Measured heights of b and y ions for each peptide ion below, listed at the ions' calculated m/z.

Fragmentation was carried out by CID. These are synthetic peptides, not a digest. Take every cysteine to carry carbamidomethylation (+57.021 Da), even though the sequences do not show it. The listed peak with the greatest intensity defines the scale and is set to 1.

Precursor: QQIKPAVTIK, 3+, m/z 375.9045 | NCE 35
314.7050	0.100 y6^2
361.2445	0.040 y3
370.2085	1.000 b3
378.7525	0.020 y7^2
435.2946	0.060 y8^2
460.3130	0.020 y4
490.3004	0.020 b9^2
628.4028	0.050 y6

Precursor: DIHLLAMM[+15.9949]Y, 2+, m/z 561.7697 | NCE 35
182.0812	0.220 y1
229.1183	0.010 b2
329.1166	0.490 y2
366.1772	0.090 b3
397.7151	0.020 b7^2
447.7142	0.030 y7^2
460.1570	0.340 y3
471.2328	1.000 b8^2
479.2613	0.120 b4
504.2563	0.040 y8^2
531.1942	0.340 y4
592.3453	0.340 b5
644.2783	0.050 y5
663.3824	0.440 b6
757.3623	0.100 y6
794.4229	0.570 b7
894.4212	0.040 y7
941.4583	0.740 b8

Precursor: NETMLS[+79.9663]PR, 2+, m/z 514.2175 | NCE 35
175.1190	0.100 y1
244.0928	0.410 b2
272.1717	0.350 y2
276.6307	0.030 y4^2
342.1509	0.060 y5^2
345.1405	0.160 b3
392.6748	0.100 y6^2
439.1701	0.420 y3
457.1961	0.240 y7^2
476.1810	0.210 b4
552.2542	0.410 y4
589.2650	0.210 b5
683.2946	0.300 y5
756.2634	0.020 b6
784.3423	1.000 y6
853.3162	0.030 b7

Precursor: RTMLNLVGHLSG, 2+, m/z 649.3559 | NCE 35
276.1554	0.020 y3
389.1966	0.020 b3
413.2143	0.020 y4
414.7416	0.010 b7^2
443.2524	0.010 b8^2
470.2358	0.120 y5
502.2806	0.040 b4
511.7818	1.000 b9^2
520.7815	0.020 y10^2
568.3239	0.570 b10^2
569.3042	0.340 y6
571.3054	0.030 y11^2
611.8399	0.520 b11^2
616.3235	0.080 b5
682.3882	0.020 y7
729.4076	0.100 b6
796.4312	0.030 y8
828.4760	0.360 b7
885.4975	0.200 b8
909.5153	0.010 y9
1022.5564	0.100 b9

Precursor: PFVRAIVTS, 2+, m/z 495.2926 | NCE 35
207.0975	0.280 y2
245.1284	0.080 b2
250.6526	0.010 b4^2
306.1660	0.090 y3
323.6978	0.020 y6^2
342.7132	0.190 b6^2
344.1969	0.050 b3
373.2320	0.020 y7^2
392.2474	0.360 b7^2
419.2500	0.110 y4
442.7713	1.000 b8^2
446.7662	0.040 y8^2
490.2871	0.020 y5
500.2980	0.030 b4
571.3351	0.040 b5
646.3882	0.070 y6
684.4191	0.490 b6
745.4567	0.190 y7
783.4875	0.900 b7
884.5353	0.150 b8
892.5251	0.040 y8

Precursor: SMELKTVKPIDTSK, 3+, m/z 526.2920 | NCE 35
219.0798	0.100 b2
234.1448	0.010 y2
330.6818	0.300 y6^2
335.1925	0.180 y3
348.1224	0.070 b3
394.7292	0.040 y7^2
450.2195	0.060 y4
459.2599	0.020 b8^2
461.2065	0.040 b4
494.7873	0.090 y9^2
507.7863	0.040 b9^2
558.8348	0.100 y10^2
563.3035	0.040 y5
564.3283	0.020 b10^2
589.3014	0.020 b5
615.3768	0.240 y11^2
621.8417	0.130 b11^2
660.3563	0.530 y6
672.3656	0.080 b12^2
679.8981	1.000 y12^2
690.3491	0.020 b6
715.8816	0.030 b13^2
745.4183	0.050 y13^2
788.4512	0.040 y7
789.4175	0.140 b7
887.5197	0.010 y8
917.5125	0.040 b8
988.5673	0.030 y9

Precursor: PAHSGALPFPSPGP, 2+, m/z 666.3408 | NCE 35
270.1448	0.670 y3
306.1561	0.030 b3
357.1768	0.040 y4
393.1881	0.020 b4
450.2096	0.020 b5
454.2296	0.500 y5
488.2560	0.030 b10^2
521.2466	0.160 b6
531.7720	0.070 b11^2
580.2984	0.100 b12^2
582.2958	0.060 y12^2
601.2980	0.130 y6
608.8091	0.450 b13^2
617.8144	0.190 y13^2
634.3307	0.830 b7
698.3508	0.710 y7
731.3835	0.090 b8
811.4349	0.160 y8
878.4519	1.000 b9
939.4935	0.030 y10
975.5047	0.050 b10
1026.5255	0.050 y11
1062.5367	0.910 b11
1159.5895	0.020 b12
1216.6110	0.040 b13

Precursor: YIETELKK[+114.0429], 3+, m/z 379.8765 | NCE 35
195.1290	0.030 y2^2
251.6710	0.350 y3^2
261.1557	0.200 y1
277.1547	1.000 b2
316.1923	0.040 y4^2
366.7162	0.220 y5^2
389.2507	0.280 y2
406.1973	0.060 b3
431.2375	0.820 y6^2
487.7795	0.450 y7^2
502.3347	0.250 y3
507.2449	0.030 b4
631.3774	0.110 y4
636.2875	0.090 b5
732.4250	0.090 y5
749.3716	0.020 b6

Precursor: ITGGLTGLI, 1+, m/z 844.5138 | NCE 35
272.1605	0.020 b3
329.1819	0.050 b4
403.2551	0.040 y4
442.2660	0.070 b5
516.3392	0.010 y5
543.3137	0.080 b6
600.3351	0.260 b7
630.3821	0.120 y7
713.4192	1.000 b8
731.4298	0.040 y8